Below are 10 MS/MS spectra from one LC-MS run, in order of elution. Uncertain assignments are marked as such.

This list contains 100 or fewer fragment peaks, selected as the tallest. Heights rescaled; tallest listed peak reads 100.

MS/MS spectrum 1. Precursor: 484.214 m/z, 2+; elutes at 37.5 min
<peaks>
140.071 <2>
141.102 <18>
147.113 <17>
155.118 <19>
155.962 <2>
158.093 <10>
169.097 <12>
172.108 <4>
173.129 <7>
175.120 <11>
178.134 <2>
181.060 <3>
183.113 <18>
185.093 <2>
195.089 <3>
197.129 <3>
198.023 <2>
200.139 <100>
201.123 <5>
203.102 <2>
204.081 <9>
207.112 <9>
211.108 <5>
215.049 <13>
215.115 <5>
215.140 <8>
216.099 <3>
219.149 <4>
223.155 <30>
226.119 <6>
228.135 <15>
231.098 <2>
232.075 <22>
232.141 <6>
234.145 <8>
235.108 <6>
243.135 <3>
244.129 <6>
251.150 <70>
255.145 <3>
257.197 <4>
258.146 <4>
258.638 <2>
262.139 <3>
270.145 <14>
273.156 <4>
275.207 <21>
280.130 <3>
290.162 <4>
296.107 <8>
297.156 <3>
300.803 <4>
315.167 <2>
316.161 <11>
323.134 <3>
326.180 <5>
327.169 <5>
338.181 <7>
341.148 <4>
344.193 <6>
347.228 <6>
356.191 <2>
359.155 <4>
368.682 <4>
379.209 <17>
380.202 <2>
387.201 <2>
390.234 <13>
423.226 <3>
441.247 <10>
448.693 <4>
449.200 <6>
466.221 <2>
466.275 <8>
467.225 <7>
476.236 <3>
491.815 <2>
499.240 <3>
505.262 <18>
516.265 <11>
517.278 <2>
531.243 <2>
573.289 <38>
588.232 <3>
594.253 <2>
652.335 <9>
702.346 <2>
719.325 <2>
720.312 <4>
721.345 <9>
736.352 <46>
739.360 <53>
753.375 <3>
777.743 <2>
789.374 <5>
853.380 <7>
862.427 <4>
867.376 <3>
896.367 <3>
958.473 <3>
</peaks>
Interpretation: AC(cam)YGHFGR - very strong, 99%
Elemental formula: C42H58N14O11S | From protein: S-adenosylmethionine synthase isoform type-1 (Mat1a, P13444) | Termini: one end was not made by the enzyme | Residues whose order the peaks leave open: none
Marked peaks: 158.093 [y1-NH3], 175.120 [y1], 204.081 [a2], 215.115 [y2-NH3], 232.075 [b2], 232.141 [y2], 258.638 [y4++], 368.682 [y6++], 379.209 [y3], 448.693 [y7++], 499.240 [y4-NH3], 516.265 [y4], 573.289 [y5], 719.325 [y6-NH3], 736.352 [y6], 896.367 [y7]

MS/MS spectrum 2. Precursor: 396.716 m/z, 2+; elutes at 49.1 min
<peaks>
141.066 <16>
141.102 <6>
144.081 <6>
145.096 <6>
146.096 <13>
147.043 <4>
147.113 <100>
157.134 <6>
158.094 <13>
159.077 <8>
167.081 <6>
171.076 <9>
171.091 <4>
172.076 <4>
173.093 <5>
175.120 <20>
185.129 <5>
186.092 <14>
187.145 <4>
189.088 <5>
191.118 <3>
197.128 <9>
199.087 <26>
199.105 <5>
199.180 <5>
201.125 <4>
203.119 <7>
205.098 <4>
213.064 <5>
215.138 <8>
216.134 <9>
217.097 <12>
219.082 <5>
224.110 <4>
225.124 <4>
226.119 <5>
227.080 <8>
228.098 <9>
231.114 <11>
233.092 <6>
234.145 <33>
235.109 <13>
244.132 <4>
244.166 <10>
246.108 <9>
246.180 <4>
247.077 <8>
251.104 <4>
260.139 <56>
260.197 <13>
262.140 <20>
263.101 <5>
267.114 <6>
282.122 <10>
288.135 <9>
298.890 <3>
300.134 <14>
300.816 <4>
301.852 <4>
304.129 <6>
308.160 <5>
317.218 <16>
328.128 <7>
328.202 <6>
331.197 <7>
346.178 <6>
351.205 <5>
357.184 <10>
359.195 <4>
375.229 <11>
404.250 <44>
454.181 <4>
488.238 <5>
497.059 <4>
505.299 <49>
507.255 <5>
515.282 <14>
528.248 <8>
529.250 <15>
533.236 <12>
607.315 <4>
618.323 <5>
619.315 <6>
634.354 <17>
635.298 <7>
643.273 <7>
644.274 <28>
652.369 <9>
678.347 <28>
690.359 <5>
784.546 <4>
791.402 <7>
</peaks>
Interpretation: GT(-h2o)FTSGLK - moderate, 80% / something unlisted - very weak, 20%
Marked peaks: 141.066 [b2], 147.113 [y1], 228.098 [int. TSG-H2O], 246.108 [int. TSG], 260.139 [a3], 260.197 [y2], 288.135 [b3], 317.218 [y3], 359.195 [int. TSGL], 404.250 [y4], 505.299 [y5], 533.236 [b6], 634.354 [y6-H2O], 652.369 [y6]

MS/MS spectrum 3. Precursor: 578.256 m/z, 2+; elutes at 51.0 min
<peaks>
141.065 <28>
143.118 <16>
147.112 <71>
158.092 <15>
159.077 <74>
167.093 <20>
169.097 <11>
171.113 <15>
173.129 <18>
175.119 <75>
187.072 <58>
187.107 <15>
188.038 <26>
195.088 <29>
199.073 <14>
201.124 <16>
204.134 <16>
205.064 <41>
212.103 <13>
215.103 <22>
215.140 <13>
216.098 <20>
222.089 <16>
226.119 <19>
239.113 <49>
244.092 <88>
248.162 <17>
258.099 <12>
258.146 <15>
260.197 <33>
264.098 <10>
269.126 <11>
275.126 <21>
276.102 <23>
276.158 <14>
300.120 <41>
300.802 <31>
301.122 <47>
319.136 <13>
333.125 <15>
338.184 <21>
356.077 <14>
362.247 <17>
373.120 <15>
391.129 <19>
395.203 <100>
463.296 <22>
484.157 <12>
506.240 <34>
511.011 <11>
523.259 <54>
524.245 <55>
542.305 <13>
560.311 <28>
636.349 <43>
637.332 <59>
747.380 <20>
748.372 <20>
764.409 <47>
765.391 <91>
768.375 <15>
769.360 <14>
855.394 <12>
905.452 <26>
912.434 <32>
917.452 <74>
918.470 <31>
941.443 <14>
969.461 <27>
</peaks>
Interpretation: DAGM(ox)QLQ(deam)GYR - moderate, 75% / DAGM(ox)Q(deam)LQGYR - very weak, 20%
The site of the modification is ambiguous.
Marked peaks for the first candidate: 158.092 [y1-NH3], 159.077 [a2], 175.119 [y1], 187.072 [b2], 216.098 [a3], 244.092 [b3], 276.102 [int. AGM(ox)], 333.125 [int. GM(ox)Q], 338.184 [y2], 373.120 [b4-H2O], 391.129 [b4], 395.203 [y3], 506.240 [y4-H2O], 524.245 [y4], 637.332 [y5], 748.372 [y6-NH3], 765.391 [y6], 905.452 [y8-CH4SO], 912.434 [y7], 969.461 [y8]

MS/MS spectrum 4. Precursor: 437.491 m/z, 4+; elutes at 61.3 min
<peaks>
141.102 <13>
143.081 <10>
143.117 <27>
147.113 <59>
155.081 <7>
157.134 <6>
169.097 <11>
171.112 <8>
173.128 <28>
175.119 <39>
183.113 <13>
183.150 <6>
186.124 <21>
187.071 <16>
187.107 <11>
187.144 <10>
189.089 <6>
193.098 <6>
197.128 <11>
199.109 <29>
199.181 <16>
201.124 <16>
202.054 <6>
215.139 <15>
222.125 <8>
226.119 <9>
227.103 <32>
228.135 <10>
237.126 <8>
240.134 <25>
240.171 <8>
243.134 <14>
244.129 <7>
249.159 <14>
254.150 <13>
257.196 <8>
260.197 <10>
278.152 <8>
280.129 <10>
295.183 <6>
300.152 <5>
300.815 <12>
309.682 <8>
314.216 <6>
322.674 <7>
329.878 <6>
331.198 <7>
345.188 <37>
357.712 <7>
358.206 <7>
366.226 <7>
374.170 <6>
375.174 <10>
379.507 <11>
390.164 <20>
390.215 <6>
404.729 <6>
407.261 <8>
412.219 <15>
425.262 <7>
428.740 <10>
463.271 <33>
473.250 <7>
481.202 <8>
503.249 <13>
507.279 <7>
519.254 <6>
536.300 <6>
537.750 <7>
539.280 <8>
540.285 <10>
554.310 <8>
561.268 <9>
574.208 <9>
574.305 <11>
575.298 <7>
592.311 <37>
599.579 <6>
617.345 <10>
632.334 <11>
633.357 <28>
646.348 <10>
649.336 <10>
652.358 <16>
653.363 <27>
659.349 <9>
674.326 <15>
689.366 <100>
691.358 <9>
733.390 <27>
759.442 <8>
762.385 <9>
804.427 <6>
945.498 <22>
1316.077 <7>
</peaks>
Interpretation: KKPEYLEGLPEK(cam)MK - moderate, 75% / something unlisted - very weak, 25%
Marked peaks: 147.113 [y1], 240.171 [b2-NH3], 257.196 [b2], 278.152 [y2], 345.188 [y5++], 390.164 [int. PEY], 412.219 [int. PEK(cam)], 463.271 [y3], 473.250 [b8++], 503.249 [int. PEYL], 540.285 [y13+++], 574.305 [y4-H2O], 592.311 [y4], 646.348 [b5], 689.366 [y5], 759.442 [b6], 945.498 [b8]

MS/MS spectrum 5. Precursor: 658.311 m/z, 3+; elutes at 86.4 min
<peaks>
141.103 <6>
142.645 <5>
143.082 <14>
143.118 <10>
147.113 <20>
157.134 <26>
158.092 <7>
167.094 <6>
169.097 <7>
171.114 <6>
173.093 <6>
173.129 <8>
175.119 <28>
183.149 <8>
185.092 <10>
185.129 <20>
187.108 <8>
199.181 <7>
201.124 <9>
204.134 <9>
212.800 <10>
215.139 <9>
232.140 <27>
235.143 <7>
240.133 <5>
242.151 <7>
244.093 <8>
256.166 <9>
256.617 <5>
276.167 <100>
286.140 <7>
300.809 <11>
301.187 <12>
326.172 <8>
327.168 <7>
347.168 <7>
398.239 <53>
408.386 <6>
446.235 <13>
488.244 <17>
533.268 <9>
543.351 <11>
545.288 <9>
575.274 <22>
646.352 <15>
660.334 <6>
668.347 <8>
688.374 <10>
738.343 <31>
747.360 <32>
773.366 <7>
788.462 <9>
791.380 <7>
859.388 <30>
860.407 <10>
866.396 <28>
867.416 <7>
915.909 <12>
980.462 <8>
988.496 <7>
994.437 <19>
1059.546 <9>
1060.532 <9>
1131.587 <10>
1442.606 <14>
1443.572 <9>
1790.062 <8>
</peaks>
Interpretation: AAIGDTTVQDIQYSPDTR and a sodium ion in place of a proton (+21.982 Da), position not fixed by the fragments - strong, 90%
Marked peaks: 143.082 [b2], 158.092 [y1-NH3], 175.119 [y1], 242.151 [int. AIG], 256.166 [b3], 276.167 [y2], 286.140 [int. IGD], 488.244 [y4], 575.274 [y5], 738.343 [y6], 773.366 [y13++], 859.388 [y15++], 866.396 [y7], 994.437 [b10]

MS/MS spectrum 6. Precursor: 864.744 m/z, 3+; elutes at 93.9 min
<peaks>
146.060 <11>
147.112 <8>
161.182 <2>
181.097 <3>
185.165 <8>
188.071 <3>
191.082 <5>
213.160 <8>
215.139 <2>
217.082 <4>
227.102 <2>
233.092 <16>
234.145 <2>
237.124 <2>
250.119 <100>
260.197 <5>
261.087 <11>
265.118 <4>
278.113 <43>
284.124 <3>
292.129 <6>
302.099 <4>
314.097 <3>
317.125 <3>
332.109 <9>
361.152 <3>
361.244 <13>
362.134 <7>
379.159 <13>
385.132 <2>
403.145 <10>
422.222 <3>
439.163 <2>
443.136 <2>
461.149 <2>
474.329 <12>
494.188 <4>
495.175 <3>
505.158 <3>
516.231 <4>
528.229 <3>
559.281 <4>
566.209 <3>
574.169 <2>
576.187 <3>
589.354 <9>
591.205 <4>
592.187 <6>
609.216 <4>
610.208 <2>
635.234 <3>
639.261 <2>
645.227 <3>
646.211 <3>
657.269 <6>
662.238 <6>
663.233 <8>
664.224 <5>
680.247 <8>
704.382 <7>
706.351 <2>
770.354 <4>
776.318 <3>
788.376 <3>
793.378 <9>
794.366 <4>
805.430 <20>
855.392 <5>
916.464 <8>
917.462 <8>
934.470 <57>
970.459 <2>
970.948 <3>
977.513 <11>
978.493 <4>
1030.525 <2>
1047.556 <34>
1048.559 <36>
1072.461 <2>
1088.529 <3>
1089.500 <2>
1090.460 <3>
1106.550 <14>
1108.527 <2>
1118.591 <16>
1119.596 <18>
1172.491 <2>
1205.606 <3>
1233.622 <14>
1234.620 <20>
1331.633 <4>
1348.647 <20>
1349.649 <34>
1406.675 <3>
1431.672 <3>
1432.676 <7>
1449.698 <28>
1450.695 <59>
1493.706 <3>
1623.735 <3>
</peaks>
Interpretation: VLYQM(ox)GPEYSSNVELASFHSTSK at M+2 - strong, 90%
Elemental formula: C114H172N28O39S | Residues whose order the peaks leave open: V1-L2, Y3-M5, G6-Y9, S11-N12, L15-A16, S20-T21
Marked peaks: 147.112 [y1], 185.165 [a2], 213.160 [b2], 234.145 [y2], 422.222 [y4], 559.281 [y5], 706.351 [y6], 788.376 [b7-NH3], 793.378 [y7], 970.459 [y18++], 977.513 [y9], 1088.529 [y10-H2O], 1089.500 [y10-NH3], 1106.550 [y10], 1205.606 [y11], 1406.675 [y13], 1493.706 [y14]

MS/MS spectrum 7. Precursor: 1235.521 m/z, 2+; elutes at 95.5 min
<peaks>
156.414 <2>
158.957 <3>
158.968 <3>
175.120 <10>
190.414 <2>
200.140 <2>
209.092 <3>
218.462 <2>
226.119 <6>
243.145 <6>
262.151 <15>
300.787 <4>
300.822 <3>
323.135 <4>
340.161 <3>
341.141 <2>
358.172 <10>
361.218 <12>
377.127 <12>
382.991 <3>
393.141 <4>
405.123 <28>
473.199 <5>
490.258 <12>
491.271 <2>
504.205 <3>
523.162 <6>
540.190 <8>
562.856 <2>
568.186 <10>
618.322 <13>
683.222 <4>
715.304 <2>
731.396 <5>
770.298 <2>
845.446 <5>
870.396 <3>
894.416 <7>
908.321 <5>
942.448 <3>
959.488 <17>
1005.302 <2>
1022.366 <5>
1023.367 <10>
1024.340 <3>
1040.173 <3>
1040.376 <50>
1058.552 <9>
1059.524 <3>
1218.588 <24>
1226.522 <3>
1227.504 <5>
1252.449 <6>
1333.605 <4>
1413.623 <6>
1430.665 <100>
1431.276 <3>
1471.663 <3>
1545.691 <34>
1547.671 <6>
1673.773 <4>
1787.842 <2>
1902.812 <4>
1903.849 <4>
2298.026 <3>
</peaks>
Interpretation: C(cam)N(-nh3)FYDNKDPDC(cam)VNNLQEVSR - moderate, 75% / something unlisted - very weak, 25%
Marked peaks: 175.120 [y1], 243.145 [int. NK], 262.151 [y2], 358.172 [int. DNK], 361.218 [y3], 377.127 [a3], 393.141 [int. YDN], 405.123 [b3], 473.199 [int. DNKD], 490.258 [y4], 540.190 [a4], 568.186 [b4], 618.322 [y5], 683.222 [b5], 731.396 [y6], 845.446 [y7], 894.416 [y15++], 908.321 [b7-NH3], 942.448 [y8-NH3], 959.488 [y8], 1022.366 [b8-H2O], 1023.367 [b8-NH3], 1040.376 [b8], 1058.552 [y9], 1218.588 [y10], 1226.522 [p-H2O++], 1252.449 [b10], 1333.605 [y11], 1413.623 [y12-NH3], 1430.665 [y12], 1545.691 [y13], 1673.773 [y14], 1787.842 [y15]

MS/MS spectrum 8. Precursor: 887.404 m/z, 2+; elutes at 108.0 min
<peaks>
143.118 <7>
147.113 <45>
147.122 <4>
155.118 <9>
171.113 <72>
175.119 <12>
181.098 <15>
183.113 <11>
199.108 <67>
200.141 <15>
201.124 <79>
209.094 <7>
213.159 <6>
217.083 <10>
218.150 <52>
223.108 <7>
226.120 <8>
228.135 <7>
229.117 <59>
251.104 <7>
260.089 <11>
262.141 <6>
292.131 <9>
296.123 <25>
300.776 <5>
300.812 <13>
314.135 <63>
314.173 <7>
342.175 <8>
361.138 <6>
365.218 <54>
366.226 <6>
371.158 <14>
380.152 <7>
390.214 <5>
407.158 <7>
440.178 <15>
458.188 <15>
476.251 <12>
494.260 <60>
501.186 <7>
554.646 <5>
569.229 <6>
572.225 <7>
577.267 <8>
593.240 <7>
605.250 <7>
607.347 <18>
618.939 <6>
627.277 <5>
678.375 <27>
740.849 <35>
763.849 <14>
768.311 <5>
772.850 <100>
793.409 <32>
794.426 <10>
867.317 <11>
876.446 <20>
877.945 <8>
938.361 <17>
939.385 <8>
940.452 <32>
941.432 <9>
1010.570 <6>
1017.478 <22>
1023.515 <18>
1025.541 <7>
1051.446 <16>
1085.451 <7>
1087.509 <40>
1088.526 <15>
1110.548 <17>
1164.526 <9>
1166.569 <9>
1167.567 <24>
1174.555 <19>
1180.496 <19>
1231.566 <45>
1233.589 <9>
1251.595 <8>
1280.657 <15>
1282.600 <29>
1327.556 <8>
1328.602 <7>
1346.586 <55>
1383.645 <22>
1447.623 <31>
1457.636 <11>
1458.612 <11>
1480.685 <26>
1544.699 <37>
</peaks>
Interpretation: VEPTDGSFM(ox)DAIEFAK at M+1 - very strong, 99%
Elemental formula: C78H117N17O28S | From protein: Hydroxyacid-oxoacid transhydrogenase, mitochondrial (Adhfe1, Q4QQW3) | Residues whose order the peaks leave open: V1-E2
Marked peaks: 147.113 [y1], 171.113 [int. PT-CO], 181.098 [int. PT-H2O], 199.108 [int. PT], 200.141 [y2-H2O], 201.124 [a2], 217.083 [int. TD], 218.150 [y2], 229.117 [b2], 260.089 [int. DGS], 292.131 [int. GSF], 296.123 [int. PTD-H2O], 314.135 [int. PTD], 314.173 [int. AIE], 365.218 [y3], 371.158 [int. PTDG], 407.158 [int. DGSF], 458.188 [int. PTDGS], 476.251 [y4-H2O], 494.260 [y4], 607.347 [y5], 678.375 [y6], 740.849 [y14-CH4SO++], 763.849 [y14-H2O++], 772.850 [y14++], 793.409 [y7], 876.446 [y8-CH4SO], 940.452 [y8], 1023.515 [y9-CH4SO], 1087.509 [y9], 1110.548 [y10-CH4SO], 1167.567 [y11-CH4SO], 1174.555 [y10], 1231.566 [y11], 1282.600 [y12-CH4SO], 1328.602 [y12-H2O], 1346.586 [y12], 1383.645 [y13-CH4SO], 1447.623 [y13], 1480.685 [y14-CH4SO], 1544.699 [y14]

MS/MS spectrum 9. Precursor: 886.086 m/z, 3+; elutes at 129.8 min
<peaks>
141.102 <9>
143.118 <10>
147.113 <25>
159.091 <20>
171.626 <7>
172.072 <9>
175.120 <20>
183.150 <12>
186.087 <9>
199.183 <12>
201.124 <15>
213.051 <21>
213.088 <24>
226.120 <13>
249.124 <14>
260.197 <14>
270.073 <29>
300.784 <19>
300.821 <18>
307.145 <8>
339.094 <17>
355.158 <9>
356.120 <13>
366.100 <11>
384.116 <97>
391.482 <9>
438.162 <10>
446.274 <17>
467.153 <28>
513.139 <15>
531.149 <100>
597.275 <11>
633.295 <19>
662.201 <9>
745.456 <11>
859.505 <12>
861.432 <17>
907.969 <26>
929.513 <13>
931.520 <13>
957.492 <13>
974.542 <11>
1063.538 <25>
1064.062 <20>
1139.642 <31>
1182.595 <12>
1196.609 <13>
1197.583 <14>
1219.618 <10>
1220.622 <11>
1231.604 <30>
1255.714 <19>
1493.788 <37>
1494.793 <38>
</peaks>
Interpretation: DN(-nh3)GNM(ox)PDVPSHPQEPLGPSLEWLK - very weak, 35% / DN(-nh3)GNM(ox)PDVPSHPQEPLGPSLEWIK - very weak, 35% / something unlisted - very weak, 30%
Leucine and isoleucine cannot be told apart here.
Marked peaks for the first candidate: 147.113 [y1], 159.091 [immonium W], 172.072 [int. GN], 201.124 [int. SL], 213.051 [b2], 213.088 [int. PD], 226.120 [int. PQ], 260.197 [y2], 270.073 [b3], 355.158 [int. PQE], 356.120 [a4], 366.100 [b4-H2O], 384.116 [b4], 446.274 [y3], 467.153 [b5-CH4SO], 513.139 [b5-H2O], 531.149 [b5], 633.295 [int. PDVPSH], 907.969 [y16++], 929.513 [y8], 957.492 [y17++], 1063.538 [y19++], 1139.642 [y10], 1493.788 [y13], 1494.793 [y13 13C]

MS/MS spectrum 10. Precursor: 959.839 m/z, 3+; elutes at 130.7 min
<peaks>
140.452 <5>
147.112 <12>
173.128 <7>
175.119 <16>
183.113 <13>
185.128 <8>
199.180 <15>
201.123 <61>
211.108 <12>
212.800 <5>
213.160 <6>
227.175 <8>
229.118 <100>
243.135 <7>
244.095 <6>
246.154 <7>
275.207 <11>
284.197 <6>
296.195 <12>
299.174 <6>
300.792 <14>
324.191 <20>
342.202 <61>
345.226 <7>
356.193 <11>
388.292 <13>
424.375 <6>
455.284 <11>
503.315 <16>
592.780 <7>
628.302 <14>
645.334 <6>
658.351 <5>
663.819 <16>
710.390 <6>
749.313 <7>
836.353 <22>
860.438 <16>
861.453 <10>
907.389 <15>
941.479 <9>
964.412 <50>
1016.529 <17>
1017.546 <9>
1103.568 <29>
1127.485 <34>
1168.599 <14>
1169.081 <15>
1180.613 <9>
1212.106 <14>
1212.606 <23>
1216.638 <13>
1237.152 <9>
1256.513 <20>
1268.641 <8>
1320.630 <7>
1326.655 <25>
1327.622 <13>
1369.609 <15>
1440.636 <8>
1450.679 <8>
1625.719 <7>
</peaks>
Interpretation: no peptide assigned

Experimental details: Taxonomy: Rattus norvegicus. Experimental condition: strain: Sprague-Dawley; material: liver; treatment: none (standard diet alone); dose: 0 mg/kg body weight; medium: standard diet; time: 12 weeks. The digestion used trypsin. Fragmentation by HCD; spectra measured on Q Exactive.